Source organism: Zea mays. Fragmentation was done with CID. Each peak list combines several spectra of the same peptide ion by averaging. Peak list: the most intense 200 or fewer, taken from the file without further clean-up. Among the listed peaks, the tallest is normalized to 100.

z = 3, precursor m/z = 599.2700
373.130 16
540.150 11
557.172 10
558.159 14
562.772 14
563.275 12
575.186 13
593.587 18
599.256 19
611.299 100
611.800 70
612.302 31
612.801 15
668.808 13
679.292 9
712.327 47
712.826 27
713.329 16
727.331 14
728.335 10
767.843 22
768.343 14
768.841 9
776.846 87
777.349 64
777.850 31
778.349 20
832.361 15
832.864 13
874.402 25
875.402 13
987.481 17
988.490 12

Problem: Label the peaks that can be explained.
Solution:
y10(2+)	611.299
y13(2+)	776.846
y10(2+) M+1	611.800
y13(2+) M+1	777.349
y12(2+)	712.327
y10(2+) M+2	612.302
y13(2+) M+2	777.850
y12(2+) M+1	712.826
y7	874.402
y13-18(2+)	767.843
y13(2+) M+3	778.349
precursor(3+)	599.256
precursor-17(3+)	593.587
y8	987.481
y12(2+) M+2	713.329
b3	373.130
y10(2+) M+3	612.801
y14-17(2+)	832.361
y9(2+)	562.772
y13-18(2+) M+1	768.343
b5-17	558.159
y6	727.331
b5	575.186
y11(2+)	668.808
y7 M+1	875.402
y14-17(2+) M+1	832.864
y9(2+) M+1	563.275
y8 M+1	988.490
y6 M+1	728.335
b5-18	557.172
y13-18(2+) M+2	768.841

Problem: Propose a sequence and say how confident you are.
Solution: DQESDPHLFAC[Carbamidomethyl]TFTK
Estimated probability: 99%
Alternatives: none found

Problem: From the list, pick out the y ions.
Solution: y6, y7, y8, y9, y10, y11, y12 and y13.

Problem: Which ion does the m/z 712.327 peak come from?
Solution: That peak, m/z 712.327, is y12(2+): the last 12 residues (SDPHLFACTFTK), charge 2+.

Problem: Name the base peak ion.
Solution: At m/z 611.299 the ion is y10(2+), which denotes the last 10 residues (PHLFACTFTK), charge 2+.

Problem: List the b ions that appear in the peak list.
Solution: b3 and b5.